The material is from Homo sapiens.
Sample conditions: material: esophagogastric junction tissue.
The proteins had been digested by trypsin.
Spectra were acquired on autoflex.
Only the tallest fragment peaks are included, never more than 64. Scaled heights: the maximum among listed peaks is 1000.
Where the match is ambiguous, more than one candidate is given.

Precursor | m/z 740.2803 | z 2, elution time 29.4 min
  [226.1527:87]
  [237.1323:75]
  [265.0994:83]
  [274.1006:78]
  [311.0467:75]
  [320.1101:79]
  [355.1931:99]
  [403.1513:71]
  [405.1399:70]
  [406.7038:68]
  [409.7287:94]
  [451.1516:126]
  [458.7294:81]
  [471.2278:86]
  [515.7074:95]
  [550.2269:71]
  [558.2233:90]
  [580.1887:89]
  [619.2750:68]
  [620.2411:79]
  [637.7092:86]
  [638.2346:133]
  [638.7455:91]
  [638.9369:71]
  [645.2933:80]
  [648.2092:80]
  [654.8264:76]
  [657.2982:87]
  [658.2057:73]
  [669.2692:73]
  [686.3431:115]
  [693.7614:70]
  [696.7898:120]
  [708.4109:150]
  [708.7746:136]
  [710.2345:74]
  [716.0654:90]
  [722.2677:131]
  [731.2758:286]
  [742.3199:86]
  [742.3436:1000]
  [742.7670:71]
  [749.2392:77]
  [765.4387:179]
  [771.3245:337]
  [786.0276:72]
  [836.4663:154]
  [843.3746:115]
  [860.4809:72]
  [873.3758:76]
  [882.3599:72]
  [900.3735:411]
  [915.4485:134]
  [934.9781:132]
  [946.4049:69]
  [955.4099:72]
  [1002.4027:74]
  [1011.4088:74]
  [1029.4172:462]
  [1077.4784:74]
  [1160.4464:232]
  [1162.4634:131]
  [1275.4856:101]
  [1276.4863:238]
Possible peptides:
1) KPEDWDEEMDGE, probability 99%
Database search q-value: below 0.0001 | Protein match: Calreticulin (CALR, P27797) | Location: 249-260 | Measured neutral mass: 1478.546 Da | Cleavage: one end was not made by the enzyme
Peak assignments:
226.1527	b2
320.1101	y3
355.1931	b3
451.1516	y4
580.1887	y5
638.2346	b10++
731.2758	precursor-H2O++
771.3245	b6
882.3599	b7-H2O
900.3735	b7
1011.4088	b8-H2O
1029.4172	b8
1160.4464	b9
1275.4856	b10